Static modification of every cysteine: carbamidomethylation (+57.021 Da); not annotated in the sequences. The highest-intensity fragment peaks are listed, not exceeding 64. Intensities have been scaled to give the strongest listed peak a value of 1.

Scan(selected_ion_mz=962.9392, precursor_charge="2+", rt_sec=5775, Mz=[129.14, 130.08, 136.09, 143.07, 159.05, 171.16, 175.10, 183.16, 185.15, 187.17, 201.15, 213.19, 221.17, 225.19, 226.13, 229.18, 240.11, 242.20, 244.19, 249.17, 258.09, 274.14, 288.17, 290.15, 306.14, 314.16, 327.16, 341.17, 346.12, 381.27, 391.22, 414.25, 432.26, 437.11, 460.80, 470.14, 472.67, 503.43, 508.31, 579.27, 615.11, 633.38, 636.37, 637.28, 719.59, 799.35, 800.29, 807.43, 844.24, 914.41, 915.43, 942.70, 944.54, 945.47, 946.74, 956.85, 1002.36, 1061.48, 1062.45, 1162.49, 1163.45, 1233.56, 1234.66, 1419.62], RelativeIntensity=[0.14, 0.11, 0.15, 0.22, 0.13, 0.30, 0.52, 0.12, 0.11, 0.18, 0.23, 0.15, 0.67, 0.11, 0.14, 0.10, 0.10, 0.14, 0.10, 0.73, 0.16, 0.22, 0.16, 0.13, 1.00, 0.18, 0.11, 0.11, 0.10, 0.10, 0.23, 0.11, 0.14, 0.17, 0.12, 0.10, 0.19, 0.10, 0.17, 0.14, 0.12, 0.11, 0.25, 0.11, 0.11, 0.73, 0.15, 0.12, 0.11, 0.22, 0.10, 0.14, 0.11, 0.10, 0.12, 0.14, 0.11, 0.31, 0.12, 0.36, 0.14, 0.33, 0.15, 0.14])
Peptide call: TFGISGEATFDYGAAFDR
Estimated confidence: 0.99
Chemical formula: C87H121N21O29
Cleavages seen: 14 of 17
Measured neutral mass: 1923.864 Da
Residues whose order the peaks leave open: T1-F2, I4-S5, G6-E7
Peaks accounted for: b3 (306.14), y7 (799.35), b2 (249.17), a2 (221.17), y1 (175.10), y10 (1162.49), y11 (1233.56), y9 (1061.48), y6 (636.37), a4 (391.22), y8 (914.41), y3 (437.11), y4 (508.31), b3-H2O (288.17), y11 13C (1234.66), imm. Y (136.09), y7 13C (800.29), y13 (1419.62), y10 13C (1163.45), y5 (579.27), y2 (290.15), y9 13C (1062.45), y6 13C (637.28), y8 13C (915.43)

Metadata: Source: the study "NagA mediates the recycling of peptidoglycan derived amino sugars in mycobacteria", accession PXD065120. In terms of species, the sample is from Mycolicibacterium smegmatis. Sample conditions: material: whole cells; medium: Middlebrook 7H9; time: mid-exponential phase (OD600 0.8); genotype: wild type. The protease used was trypsin. Note that the instrument was Orbitrap Fusion. Fragments were measured at unit resolution, so match them within 0.5 m/z.